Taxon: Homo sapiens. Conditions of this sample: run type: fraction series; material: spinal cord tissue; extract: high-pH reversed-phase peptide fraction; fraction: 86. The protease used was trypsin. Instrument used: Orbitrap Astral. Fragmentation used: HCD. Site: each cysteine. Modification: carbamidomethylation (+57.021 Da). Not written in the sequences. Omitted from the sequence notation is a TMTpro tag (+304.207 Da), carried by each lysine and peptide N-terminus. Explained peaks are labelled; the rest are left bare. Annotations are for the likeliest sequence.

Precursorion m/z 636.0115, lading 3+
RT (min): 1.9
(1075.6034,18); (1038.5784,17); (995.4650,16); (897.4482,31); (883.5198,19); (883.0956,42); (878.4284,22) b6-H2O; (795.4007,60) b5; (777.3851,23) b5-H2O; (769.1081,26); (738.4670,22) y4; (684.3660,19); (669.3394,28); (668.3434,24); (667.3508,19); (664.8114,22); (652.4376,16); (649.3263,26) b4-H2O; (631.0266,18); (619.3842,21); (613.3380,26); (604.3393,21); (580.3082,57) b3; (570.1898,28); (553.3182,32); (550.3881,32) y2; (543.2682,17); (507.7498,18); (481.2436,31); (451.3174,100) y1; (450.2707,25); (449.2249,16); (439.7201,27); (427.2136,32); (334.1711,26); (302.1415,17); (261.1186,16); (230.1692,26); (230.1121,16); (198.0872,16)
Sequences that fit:
#1 GSMSQTQSGSTVK, probability 0.99
Chemical formula: C66[13C]14H138N18[15N]4O28S
Precursor mass error: +0.2 ppm
Backbone bonds with an ion: 5 of 12
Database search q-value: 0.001
Protein: Protease 1 (P15636)
Peptide ends: one end was not made by the enzyme